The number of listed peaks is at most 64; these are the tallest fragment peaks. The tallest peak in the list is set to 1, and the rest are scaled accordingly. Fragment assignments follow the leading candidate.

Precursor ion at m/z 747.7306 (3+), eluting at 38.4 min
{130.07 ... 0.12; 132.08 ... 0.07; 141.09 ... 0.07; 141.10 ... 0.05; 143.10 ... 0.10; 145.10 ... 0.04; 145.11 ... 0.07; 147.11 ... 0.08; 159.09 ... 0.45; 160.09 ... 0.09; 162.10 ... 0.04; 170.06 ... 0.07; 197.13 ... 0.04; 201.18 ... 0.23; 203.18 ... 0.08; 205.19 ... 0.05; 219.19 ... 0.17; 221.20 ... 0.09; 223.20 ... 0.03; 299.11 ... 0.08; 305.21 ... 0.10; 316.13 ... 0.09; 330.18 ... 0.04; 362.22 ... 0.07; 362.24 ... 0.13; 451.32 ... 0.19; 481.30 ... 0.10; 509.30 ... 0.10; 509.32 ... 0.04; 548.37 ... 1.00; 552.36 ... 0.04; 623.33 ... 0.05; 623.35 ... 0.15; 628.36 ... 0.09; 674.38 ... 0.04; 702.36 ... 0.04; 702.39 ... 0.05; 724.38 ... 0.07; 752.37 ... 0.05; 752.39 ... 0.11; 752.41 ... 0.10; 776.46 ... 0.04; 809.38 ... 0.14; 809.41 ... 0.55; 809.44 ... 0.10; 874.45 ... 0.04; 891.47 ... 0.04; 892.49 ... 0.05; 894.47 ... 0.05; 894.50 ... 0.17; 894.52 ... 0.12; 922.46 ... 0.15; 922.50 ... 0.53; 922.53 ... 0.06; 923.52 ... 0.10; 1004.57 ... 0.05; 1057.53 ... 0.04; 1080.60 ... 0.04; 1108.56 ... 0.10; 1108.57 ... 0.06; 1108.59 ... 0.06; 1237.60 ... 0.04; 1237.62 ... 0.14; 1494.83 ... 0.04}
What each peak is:
548.37  y2
809.41  b5
922.50  b6
159.09  W immonium
451.32  y1
894.50  a6
623.35  b3
1237.62  b8
362.24  b1
752.39  b4
509.30  b2
481.30  a2
316.13  internal-WE
1108.57  b7
1004.57  y6
776.46  y4
874.45  y5-NH3
891.47  y5
Proposed peptide: [iTRAQ8plex]-GFNEGLWEIDNNPK[iTRAQ8plex]
P(correct): 99%
Modified residues: an iTRAQ 8-plex tag on the N-terminus and an iTRAQ 8-plex tag on K14 | Molecular formula: C87[13C]14H153N25[15N]2O30 | Mass error: +0.6 ppm | Share of listed intensity explained: 54% | Bond coverage: 12 of 13 | Source protein: PC4 and SFRS1-interacting protein (Psip1, Q99JF8) | Location: 76-89 | Order not fixed by the main ion series: none

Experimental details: Biological source: Mus musculus. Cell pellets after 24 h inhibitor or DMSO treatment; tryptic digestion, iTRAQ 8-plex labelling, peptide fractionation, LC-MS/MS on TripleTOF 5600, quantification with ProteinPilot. Sample conditions: material: cultured fibroblast cells; time: 24 h treatment; medium: DMEM with 10% fetal bovine serum; mixed in run: normal NIH-3T3 and Ras-transformed NIH-3T3 cells treated with vehicle (DMSO), geldanamycin, PU-H71 or pochoxime A. Digestion of the proteins employed trypsin. Analysis was carried out on TripleTOF 5600.